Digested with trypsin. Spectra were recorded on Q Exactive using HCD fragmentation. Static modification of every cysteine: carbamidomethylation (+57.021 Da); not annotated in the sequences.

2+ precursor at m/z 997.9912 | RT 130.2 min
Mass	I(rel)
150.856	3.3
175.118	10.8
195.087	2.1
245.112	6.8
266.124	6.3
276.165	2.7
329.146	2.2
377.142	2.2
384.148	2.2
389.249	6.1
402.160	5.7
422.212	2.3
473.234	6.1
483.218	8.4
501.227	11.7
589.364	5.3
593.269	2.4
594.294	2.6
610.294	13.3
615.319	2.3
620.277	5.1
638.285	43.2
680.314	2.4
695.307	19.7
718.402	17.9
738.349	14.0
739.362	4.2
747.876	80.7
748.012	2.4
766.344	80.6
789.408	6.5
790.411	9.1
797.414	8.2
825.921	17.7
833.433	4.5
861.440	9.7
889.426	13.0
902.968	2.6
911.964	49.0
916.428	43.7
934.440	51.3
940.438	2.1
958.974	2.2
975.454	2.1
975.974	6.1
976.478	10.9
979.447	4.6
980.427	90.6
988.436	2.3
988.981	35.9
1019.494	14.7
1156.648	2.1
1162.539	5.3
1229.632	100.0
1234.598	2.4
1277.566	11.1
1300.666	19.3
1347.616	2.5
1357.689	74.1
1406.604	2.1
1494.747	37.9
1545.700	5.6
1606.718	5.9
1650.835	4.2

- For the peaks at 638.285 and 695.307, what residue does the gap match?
  Difference 57.022, in line with glycine (G) (residue mass 57.021).

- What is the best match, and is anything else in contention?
  GDTAGVHGAPLGEDETVLTR (0.99)

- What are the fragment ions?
  175.12 y1, 195.09 internal HG, 266.12 internal HGA, 276.17 y2, 384.15 b5-H2O, 389.25 y3, 402.16 b5, 473.23 a6, 483.22 b6-H2O, 501.23 b6, 589.36 y5, 610.29 a7, 615.32 y11++, 620.28 b7-H2O, 638.29 b7, 695.31 b8, 718.40 y6, 738.35 a9, 739.36 y14-NH3++, 747.88 y14++, 766.34 b9, 797.41 y15++, 825.92 y16++, 833.43 y7, 861.44 y17++, 911.96 y18++, 976.48 b11, 988.98 prec-H2O++, 1019.49 y9, 1162.54 b13, 1229.63 y11, 1277.57 b14, 1300.67 y12, 1357.69 y13, 1406.60 b15, 1494.75 y14, 1606.72 b17, 1650.84 y16

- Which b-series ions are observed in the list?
  b5, b6, b7, b8, b9, b11, b13, b14, b15 and b17.

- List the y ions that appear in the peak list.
  y1, y2, y3, y5, y6, y7, y9, y11, y12, y13, y14, y15, y16, y17 and y18.